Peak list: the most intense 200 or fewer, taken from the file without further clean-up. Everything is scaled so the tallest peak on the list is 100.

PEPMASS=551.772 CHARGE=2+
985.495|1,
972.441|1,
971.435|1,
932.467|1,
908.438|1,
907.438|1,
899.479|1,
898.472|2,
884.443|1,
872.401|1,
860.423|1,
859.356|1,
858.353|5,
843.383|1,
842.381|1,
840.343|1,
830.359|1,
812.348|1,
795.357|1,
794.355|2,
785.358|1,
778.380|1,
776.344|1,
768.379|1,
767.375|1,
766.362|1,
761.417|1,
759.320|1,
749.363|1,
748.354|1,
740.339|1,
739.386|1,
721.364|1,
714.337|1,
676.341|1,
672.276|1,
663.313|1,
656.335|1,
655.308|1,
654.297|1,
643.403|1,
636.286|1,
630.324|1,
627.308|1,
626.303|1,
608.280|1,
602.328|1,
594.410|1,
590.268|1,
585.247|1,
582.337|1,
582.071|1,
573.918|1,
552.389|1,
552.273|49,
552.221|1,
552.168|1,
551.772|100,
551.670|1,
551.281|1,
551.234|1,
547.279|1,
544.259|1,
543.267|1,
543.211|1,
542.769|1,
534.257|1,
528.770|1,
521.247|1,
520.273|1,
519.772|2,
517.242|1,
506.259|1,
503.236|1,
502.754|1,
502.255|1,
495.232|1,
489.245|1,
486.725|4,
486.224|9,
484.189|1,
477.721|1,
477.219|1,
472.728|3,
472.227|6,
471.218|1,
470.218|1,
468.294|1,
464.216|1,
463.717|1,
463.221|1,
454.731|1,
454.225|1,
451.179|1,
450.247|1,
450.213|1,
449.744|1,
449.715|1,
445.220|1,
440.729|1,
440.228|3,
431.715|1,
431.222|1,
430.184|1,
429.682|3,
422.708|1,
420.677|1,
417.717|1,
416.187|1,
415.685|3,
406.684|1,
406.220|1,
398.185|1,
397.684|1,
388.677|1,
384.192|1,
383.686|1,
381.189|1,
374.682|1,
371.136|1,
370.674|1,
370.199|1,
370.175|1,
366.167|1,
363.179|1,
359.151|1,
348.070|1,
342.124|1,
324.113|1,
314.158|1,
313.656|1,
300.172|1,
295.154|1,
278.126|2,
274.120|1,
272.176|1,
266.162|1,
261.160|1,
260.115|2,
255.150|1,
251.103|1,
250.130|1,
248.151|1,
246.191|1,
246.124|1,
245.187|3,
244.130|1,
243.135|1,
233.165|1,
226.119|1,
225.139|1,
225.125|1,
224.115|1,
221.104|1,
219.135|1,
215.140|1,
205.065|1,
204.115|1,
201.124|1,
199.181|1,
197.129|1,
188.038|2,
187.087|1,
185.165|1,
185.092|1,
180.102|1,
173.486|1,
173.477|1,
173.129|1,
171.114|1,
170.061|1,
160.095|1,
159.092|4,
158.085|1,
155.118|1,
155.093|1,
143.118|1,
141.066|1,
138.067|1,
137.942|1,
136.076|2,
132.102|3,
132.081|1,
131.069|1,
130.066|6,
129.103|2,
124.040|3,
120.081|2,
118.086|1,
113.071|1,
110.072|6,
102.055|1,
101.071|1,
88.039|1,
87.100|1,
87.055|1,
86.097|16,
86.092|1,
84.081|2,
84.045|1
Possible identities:
1) GM[+15.9949]HKDSWLL, probability 99%
Mods: oxidation on M2
Calculated mass: 1101.5277 Da
Backbone bonds with an ion: 7 of 8
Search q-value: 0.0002
Protein: Putative nuclease HARBI1 (HARBI1, Q96MB7)
Residues: 215-223
Measured neutral mass: 1101.529 Da
Peak annotations:
84.08	immonium K-NH3
86.10	immonium L/I
87.10	immonium L/I M+1
88.04	immonium D
110.07	immonium H
132.10	y(1)
141.07	b(2)-CH4SO
159.09	immonium W
160.10	immonium W M+1
205.07	b(2)
244.13	internal KD
245.19	y(2)
246.12	internal SW-CO
246.19	y(2) M+1
266.16	internal HK
272.18	internal WL-CO
274.12	internal SW
278.13	b(3)-CH4SO
300.17	internal WL
324.11	b(3)-H2O
342.12	b(3)
381.19	internal HKD
406.22	b(4)-CH4SO
420.68	b(7)-H2O 2+
429.68	b(7) 2+
430.18	b(7) 2+ M+1
449.74	y(7) 2+
450.25	y(7) 2+ M+1
470.22	b(4)
471.22	b(4) M+1
477.22	b(8)-H2O 2+
477.72	b(8)-H2O 2+ M+1
486.22	b(8) 2+
486.73	b(8) 2+ M+1
517.24	internal KDSW
519.77	parent-CH4SO 2+
520.27	parent-CH4SO 2+ M+1
521.25	b(5)-CH4SO
542.77	parent-H2O 2+
543.27	parent-H2O 2+ M+1
551.77	parent 2+
552.27	parent 2+ M+1
585.25	b(5)
608.28	b(6)-CH4SO
672.28	b(6)
761.42	y(6)
794.36	b(7)-CH4SO
795.36	b(7)-CH4SO M+1
830.36	a(7)
840.34	b(7)-H2O
858.35	b(7)
859.36	b(7) M+1
898.47	y(7)
899.48	y(7) M+1
907.44	b(8)-CH4SO
908.44	b(8)-CH4SO M+1
971.44	b(8)
972.44	b(8) M+1

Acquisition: The sample was sourced from Homo sapiens. Sample details: run type: fraction series; strain: SK-N-MC expressing HLA-A*02:01; material: cells; health: Ewing sarcoma; treatment: interferon gamma; dose: 100 IU/mL; time: 24 h; extract: HLA class I peptides (bb7.2 immunoprecipitation); fraction: 6. Was there a digestion step? No, the peptides were measured without protease treatment. Acquisition details: instrument Orbitrap Fusion, fragmentation HCD.